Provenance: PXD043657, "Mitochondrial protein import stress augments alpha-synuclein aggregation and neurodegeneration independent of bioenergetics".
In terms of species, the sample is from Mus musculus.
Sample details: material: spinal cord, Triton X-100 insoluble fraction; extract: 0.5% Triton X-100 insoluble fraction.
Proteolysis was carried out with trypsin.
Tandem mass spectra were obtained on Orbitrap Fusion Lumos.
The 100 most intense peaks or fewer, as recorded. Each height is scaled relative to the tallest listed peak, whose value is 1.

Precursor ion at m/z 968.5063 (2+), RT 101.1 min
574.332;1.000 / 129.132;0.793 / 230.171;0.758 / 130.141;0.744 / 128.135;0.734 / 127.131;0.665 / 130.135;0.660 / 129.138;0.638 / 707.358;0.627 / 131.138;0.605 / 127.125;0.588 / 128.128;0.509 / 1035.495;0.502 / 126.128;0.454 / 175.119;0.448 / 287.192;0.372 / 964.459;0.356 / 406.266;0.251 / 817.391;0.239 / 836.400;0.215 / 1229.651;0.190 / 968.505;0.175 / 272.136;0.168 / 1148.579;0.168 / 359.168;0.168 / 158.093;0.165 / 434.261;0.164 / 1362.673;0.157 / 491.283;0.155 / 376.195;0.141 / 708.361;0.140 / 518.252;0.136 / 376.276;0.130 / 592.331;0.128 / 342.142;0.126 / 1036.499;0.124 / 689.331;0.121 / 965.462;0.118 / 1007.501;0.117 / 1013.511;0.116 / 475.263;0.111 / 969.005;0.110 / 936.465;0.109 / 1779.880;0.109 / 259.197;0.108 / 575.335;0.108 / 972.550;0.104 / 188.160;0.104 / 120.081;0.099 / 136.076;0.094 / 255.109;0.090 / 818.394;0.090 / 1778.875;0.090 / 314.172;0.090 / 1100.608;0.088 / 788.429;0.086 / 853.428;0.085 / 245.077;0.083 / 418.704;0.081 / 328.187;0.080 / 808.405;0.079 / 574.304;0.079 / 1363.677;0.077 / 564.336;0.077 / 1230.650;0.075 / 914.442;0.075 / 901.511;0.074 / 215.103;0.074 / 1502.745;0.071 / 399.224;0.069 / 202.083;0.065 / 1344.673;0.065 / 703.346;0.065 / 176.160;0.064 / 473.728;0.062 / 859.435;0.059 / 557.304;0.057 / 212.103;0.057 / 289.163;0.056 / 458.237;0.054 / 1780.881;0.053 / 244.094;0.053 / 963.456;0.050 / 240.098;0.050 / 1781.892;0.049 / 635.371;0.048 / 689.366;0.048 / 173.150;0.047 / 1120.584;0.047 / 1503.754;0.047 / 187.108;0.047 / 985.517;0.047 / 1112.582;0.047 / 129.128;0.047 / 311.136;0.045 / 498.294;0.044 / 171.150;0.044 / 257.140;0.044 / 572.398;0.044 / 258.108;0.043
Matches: {"[TMT6plex]-GFGTDEQAIVDVVSNR": 0.99}
Modified residues: a TMT 6/10/11-plex tag on the N-terminus
Mass error: +4.1 ppm
Taxon: Mus musculus
Neutral mass: 1934.998 Da
Residues the ladder does not order: none
Assignments:
ion	m/z
Imm-F	120.081
tag reporter	126.128
tag reporter	127.125
tag reporter	127.131
tag reporter	128.128
tag reporter	128.135
tag reporter	129.128
tag reporter	129.132
tag reporter	129.138
tag reporter	130.135
tag reporter	130.141
tag reporter	131.138
y1-NH3	158.093
y1	175.119
int VS	187.108
int SN	202.083
int VD	215.103
whole tag	230.171
int EQ-H2O	240.098
int DE	245.077
int EQ	258.108
a1	259.197
y2-NH3	272.136
b1	287.192
y2	289.163
int VDV	314.172
int IVD	328.187
y3-NH3	359.168
y3	376.195
int AIVD	399.224
a2	406.266
b2	434.261
y4-NH3	458.237
y4	475.263
b3	491.283
y5-NH3	557.304
a4	564.336
y5	574.332
y5 isotope	575.335
b4	592.331
y6	689.366
b5	707.358
b5 isotope	708.361
y7	788.429
a6	808.405
b6	836.400
y8	901.511
a7	936.465
b7	964.459
b7 isotope	965.462
precursor++	968.505
precursor++ isotope	969.005
y9	972.550
a8	1007.501
b8	1035.495
b8 isotope	1036.499
y10	1100.608
a9	1120.584
b9	1148.579
y11	1229.651
y11 isotope	1230.650
y12	1344.673
b11	1362.673
b11 isotope	1363.677
y14	1502.745
y14 isotope	1503.754